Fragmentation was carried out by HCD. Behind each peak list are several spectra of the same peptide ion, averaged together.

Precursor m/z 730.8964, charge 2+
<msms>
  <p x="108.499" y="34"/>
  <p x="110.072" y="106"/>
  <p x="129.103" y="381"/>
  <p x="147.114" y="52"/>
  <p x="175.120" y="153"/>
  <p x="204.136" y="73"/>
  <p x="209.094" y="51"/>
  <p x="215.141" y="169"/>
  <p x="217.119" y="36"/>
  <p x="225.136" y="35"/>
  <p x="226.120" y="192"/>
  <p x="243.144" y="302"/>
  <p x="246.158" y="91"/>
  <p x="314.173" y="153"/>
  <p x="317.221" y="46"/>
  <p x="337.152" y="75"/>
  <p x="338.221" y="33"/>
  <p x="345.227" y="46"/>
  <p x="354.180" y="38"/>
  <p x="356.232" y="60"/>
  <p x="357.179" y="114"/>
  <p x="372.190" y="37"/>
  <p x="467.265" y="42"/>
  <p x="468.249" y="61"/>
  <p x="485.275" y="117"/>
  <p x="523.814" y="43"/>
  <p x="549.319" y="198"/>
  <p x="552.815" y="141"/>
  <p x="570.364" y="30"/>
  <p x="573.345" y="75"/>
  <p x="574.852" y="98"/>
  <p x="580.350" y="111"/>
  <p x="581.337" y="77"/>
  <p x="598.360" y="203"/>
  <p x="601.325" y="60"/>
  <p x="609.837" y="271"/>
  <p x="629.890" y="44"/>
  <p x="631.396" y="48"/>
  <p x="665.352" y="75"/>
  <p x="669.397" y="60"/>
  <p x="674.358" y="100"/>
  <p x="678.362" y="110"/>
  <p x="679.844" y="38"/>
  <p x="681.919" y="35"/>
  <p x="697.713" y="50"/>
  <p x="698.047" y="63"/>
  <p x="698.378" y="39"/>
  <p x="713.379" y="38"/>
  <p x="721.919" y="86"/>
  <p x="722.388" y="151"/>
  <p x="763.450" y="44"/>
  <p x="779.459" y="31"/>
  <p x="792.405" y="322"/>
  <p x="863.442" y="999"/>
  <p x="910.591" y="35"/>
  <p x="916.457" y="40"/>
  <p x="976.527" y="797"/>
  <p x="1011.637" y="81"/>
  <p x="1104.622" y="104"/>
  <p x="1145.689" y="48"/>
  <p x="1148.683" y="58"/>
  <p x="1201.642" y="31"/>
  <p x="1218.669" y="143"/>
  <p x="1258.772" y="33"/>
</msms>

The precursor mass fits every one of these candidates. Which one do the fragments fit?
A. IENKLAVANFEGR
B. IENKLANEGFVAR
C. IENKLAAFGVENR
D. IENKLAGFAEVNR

B
Compare the matched b and y ions: 13 for A, 17 for B, 13 for C and 13 for D.

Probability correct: 0.99
Fragment ions: 175.120: y1+; 215.141: a2+; 243.144: int. NK; 246.158: y2+; 345.227: y3+; 354.180: int. ENK-H2O; 356.232: int. NKL; 357.179: b3+; 372.190: int. ENK; 467.265: b4-H2O+; 468.249: b4-NH3+; 485.275: b4+; 549.319: y5+; 552.815: y10++; 570.364: a5+; 580.350: b5-H2O+; 581.337: b5-NH3+; 598.360: b5+; 601.325: y11-NH3++; 609.837: y11++; 665.352: y12-H2O++; 669.397: b6+; 674.358: y12++; 678.362: y6+; 722.388: precursor-NH3++; 792.405: y7+; 863.442: y8+; 976.527: y9+; 1104.622: y10+; 1201.642: y11-NH3+; 1218.669: y11+